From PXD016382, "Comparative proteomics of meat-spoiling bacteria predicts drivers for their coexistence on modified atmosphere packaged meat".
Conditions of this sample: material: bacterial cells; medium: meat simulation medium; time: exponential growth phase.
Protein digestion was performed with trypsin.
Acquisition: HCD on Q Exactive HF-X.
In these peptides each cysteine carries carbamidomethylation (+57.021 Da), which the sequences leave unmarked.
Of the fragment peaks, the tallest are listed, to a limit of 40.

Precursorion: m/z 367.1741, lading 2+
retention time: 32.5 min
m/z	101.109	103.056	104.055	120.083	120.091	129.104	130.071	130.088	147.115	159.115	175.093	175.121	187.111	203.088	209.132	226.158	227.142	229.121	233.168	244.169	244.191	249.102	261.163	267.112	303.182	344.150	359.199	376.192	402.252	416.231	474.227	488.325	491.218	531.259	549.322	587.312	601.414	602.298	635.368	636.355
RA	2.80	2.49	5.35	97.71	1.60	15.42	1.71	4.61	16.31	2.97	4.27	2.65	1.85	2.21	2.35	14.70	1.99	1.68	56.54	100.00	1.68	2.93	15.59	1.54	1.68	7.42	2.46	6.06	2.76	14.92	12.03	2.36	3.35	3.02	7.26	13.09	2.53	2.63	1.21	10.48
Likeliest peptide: MADPSGR
Match confidence: low, 60%
Other contenders: other (low, 40%)
Neutral mass: 732.334 Da
Peak labels: 104.055: imm. M | 175.093: a2 | 175.121: y1 | 203.088: b2 | 416.231: y4 | 531.259: y5 | 602.298: y6